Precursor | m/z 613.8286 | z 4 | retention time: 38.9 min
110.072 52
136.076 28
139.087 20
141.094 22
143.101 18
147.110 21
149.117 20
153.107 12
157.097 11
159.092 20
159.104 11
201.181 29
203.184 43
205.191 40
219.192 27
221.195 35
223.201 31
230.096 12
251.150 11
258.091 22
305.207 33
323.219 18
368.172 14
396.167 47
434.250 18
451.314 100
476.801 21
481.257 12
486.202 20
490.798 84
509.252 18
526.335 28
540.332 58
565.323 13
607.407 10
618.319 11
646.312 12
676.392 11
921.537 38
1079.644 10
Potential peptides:
1) [iTRAQ8plex]-ENK[iTRAQ8plex]VPC[Carbamidomethyl]LDC[Carbamidomethyl]NYK[iTRAQ8plex] (confidence 90%)
Modified residues: an iTRAQ 8-plex tag on the N-terminus, an iTRAQ 8-plex tag on K3, carbamidomethylation on C6, carbamidomethylation on C9 and an iTRAQ 8-plex tag on K12 | Formula: C85[13C]21H174N27[15N]3O31S2 | Theoretical neutral mass: 2451.3018 Da | Cleavages seen: 4 of 11 | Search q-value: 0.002 | Neutral mass: 2451.285 Da | Stretches of unproven order: N2-K3, P5-Y11
Identified fragments:
* 451.314 = y1
* 434.250 = b1
* 490.798 = b3(2+)
* 540.332 = b4(2+)
* 486.202 = internal PC[Carbamidomethyl]LD
* 136.076 = imm Y

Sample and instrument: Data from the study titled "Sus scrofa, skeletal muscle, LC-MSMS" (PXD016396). The biological material was derived from Sus scrofa domesticus. Recorded for this sample: run type: fraction series; strain: Duroc x Landrace x Large White crossbred; material: longissimus dorsi skeletal muscle; multiplexed diets: control (1.31% lysine), lysine deficiency (0.83% lysine), lysine rescue, pooled reference; fraction: 12. Protease for the digest: trypsin. Spectra were recorded on Orbitrap Fusion using HCD fragmentation.